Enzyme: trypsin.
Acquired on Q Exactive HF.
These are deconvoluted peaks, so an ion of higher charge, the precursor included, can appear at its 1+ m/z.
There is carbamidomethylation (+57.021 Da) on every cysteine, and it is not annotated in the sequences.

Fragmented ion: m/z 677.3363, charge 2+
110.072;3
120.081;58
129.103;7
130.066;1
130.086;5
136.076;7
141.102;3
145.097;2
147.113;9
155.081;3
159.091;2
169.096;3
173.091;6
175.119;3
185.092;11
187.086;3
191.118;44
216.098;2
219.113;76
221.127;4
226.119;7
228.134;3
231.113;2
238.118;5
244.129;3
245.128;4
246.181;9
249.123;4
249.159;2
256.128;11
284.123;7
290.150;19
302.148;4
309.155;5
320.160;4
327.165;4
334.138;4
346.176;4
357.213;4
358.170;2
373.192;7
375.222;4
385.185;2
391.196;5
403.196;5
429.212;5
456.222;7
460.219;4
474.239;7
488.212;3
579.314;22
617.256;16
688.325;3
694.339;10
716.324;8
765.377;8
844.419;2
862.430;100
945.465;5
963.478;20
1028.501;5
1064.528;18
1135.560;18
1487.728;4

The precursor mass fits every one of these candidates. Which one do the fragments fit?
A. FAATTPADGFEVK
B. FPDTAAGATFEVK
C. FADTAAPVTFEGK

Answer A: FAATTPADGFEVK.

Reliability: 99%
Fragment matches: {"Imm-F": 120.081, "y1-H2O": 129.103, "y1-NH3": 130.086, "int. PA-CO": 141.102, "int. AT-CO": 145.097, "y1": 147.113, "int. AT-H2O": 155.081, "int. PA": 169.096, "int. AT": 173.091, "a2": 191.118, "b2": 219.113, "int. AAT-H2O": 226.119, "int. AAT": 244.129, "y2": 246.181, "int. PAD": 284.123, "b3": 290.150, "int. GFE": 334.138, "y3-H2O": 357.213, "y3": 375.222, "b4": 391.196, "b5-H2O": 474.239, "int. PADGF": 488.212, "y5": 579.314, "int. PADGFE": 617.256, "y6": 694.339, "y7": 765.377, "y8-H2O": 844.419, "y8": 862.430, "y9-H2O": 945.465, "y9": 963.478, "y10": 1064.528, "y11": 1135.560}